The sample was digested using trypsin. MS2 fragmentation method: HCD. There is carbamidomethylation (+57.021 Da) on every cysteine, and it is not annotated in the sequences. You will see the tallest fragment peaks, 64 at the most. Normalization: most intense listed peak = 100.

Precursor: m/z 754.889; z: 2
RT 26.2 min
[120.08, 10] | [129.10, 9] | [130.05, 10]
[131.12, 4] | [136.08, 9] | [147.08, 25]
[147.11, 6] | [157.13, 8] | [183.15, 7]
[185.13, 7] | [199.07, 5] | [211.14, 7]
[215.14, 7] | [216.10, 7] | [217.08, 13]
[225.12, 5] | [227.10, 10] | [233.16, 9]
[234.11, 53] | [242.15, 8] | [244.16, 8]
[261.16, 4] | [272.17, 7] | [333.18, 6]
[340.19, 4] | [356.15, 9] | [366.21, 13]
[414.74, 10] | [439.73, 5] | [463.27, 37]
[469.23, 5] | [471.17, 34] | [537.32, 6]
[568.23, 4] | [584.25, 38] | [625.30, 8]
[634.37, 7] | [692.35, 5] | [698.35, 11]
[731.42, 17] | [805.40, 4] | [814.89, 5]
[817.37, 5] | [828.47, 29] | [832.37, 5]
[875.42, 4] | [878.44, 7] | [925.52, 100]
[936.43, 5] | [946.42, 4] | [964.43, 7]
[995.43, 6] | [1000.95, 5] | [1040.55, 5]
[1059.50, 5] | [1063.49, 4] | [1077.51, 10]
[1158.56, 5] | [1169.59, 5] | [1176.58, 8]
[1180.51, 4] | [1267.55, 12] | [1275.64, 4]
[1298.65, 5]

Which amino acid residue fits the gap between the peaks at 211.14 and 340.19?
For a gap of 129.05, the match is glutamate (E), with residue mass 129.04.

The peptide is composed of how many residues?
14 residues long.

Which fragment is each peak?
y2 +PR 272.17, y5 +PPA 537.32, y6 +P 634.37, y7 +P 731.42, y7++ 366.21, y8 +P 828.47, y8++ 414.74, y9 +P 925.52, y9++ 463.27, y10 +D 1040.55, y11 +E 1169.59, y12 +E 1298.65, y13++ +P 698.35, b2 +IP 211.14, b3 +E 340.19, b4 +E 469.23, b5 +D 584.25, b8 +PPP 875.42, a2 183.15, PE internal 227.10, PEE internal 356.15, PEED internal 471.17, PEEDP internal 568.23

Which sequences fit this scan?
IPEEDPPPPPPAPR
Confidence: firm, 99%
Other contenders: none in contention

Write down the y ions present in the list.
y2, y5, y6, y7, y8, y9, y10, y11, y12 and y13.

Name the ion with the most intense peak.
The ion y9 accounts for m/z 925.52: the last 9 residues (PPPPPPAPR), charge 1+.